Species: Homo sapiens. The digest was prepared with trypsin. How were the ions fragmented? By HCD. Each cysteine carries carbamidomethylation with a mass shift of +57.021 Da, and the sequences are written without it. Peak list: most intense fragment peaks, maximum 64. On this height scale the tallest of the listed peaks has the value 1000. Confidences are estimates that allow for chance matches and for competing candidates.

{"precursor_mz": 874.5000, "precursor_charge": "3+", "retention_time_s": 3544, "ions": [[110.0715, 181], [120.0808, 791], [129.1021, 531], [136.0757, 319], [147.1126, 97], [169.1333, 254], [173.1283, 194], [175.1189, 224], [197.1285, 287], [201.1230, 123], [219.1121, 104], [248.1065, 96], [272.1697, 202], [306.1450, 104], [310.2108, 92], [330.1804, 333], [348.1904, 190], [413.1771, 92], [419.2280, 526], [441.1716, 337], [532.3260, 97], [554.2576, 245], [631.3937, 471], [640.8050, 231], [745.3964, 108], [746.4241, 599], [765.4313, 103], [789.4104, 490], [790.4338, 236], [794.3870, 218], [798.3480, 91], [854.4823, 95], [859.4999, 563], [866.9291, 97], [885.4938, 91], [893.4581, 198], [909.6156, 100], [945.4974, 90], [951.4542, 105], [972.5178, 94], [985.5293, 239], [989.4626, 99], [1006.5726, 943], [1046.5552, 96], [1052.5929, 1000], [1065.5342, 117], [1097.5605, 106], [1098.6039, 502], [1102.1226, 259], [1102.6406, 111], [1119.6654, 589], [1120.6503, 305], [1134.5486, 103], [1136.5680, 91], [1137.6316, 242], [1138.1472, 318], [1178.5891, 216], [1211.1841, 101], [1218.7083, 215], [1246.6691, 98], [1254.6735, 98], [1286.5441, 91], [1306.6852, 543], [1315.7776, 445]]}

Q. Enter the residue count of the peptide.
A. The peptide has 22 residues.

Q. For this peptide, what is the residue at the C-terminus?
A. That is arginine (R).

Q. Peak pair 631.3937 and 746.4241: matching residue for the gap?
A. Measured gap 115.0304 versus residue mass 115.0269: a match to aspartate (D).

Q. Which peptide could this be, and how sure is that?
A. LSFAVPFREMKPVIFLDVFLPR
Confidence: almost certain, 99%

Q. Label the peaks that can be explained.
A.
y1	175.1189
y2	272.1697
y4	532.3260
y5	631.3937
y6	746.4241
y7	859.4999
y8	1006.5726
y9	1119.6654
y10	1218.7083
y11	1315.7776
y17^2	1052.5929
y18^2	1102.1226
y19^2	1137.6316
y20^2	1211.1841
y21^2	1254.6735
b2	201.1230
b3	348.1904
b4	419.2280
b10	1178.5891
b11	1306.6852
y9-17	1102.6406
b3-18	330.1804
a2	173.1283
internal VP-28	169.1333
internal VP	197.1285
internal FA	219.1121
internal SFA	306.1450
internal PVI	310.2108
internal PFREMK	789.4104
immonium F	120.0808

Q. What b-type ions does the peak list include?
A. b2, b3, b4, b10 and b11.